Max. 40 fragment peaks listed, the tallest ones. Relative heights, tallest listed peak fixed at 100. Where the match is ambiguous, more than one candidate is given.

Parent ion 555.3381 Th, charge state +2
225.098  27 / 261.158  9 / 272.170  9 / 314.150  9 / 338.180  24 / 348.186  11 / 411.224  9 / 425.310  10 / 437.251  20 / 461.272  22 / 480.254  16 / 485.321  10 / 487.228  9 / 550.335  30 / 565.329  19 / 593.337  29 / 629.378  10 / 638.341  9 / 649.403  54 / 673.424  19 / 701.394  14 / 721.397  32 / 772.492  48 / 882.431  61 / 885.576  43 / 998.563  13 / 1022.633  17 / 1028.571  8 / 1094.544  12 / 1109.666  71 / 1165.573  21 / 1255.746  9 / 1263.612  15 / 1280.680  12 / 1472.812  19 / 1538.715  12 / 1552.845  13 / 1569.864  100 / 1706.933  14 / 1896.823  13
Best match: SHIVLVISNK
Confidence: 99%
Mods: none | Mass error: +1.1 ppm | Intensity explained: 45% | Cleavages seen: 8 of 9 | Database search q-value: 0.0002 | From protein: Trifunctional purine biosynthetic protein adenosine-3 (Gart, Q64737) | Position in protein: 835-844 | Taxon: Mus musculus | Neutral mass: 1108.662 Da | Peptide ends: one end was not made by the enzyme | Stretches of unproven order: N9-K10
Fragment annotation: [(261.16, "y2"), (348.19, "y3"), (461.27, "y4"), (673.42, "y6"), (772.49, "y7"), (885.58, "y8"), (1022.63, "y9"), (225.10, "b2"), (338.18, "b3"), (437.25, "b4"), (550.34, "b5"), (649.40, "b6"), (1109.67, "parent"), (425.31, "internal-IVLV")]

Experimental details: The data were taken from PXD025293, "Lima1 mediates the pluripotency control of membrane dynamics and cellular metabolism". Species: Mus musculus. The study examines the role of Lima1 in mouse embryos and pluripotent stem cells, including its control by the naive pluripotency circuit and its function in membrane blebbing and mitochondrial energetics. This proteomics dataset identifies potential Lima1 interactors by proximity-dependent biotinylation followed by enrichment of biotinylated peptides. The sample: treatment: proximity-dependent biotinylation of Lima1 interactors; extract: anti-biotin antibody enrichment of biotinylated peptides. For digestion, trypsin was used. Instrument = timsTOF Pro. Fragment peaks have been charge-reduced to 1+ wherever their charge could be determined.